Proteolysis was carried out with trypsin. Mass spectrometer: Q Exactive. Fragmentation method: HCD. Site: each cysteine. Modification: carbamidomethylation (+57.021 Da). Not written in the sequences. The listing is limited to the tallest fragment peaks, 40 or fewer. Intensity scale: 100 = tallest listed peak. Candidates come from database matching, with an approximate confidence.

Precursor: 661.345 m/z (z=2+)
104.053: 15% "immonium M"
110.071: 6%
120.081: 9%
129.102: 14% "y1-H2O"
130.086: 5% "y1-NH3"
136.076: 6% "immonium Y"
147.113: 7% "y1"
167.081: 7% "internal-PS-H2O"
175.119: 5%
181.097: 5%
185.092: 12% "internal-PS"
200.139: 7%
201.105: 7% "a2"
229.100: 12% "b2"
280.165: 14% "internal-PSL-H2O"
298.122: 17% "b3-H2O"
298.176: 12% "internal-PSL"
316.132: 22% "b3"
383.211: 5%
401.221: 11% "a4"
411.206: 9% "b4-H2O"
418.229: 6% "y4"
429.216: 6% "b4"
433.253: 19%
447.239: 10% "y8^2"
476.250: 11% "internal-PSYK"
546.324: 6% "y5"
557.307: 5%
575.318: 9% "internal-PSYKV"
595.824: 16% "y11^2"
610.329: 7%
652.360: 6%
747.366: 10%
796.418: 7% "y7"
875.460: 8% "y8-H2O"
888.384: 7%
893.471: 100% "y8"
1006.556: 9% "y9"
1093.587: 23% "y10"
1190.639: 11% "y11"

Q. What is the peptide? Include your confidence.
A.
1. MPSLPSYKVGDK (confidence 99%)

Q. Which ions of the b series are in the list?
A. b2, b3 and b4.

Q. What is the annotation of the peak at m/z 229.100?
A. m/z: 229.100 | Ion: b2 | Description: the first 2 residues (MP), charge 1+

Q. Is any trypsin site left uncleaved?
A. Missed after K8; count 1.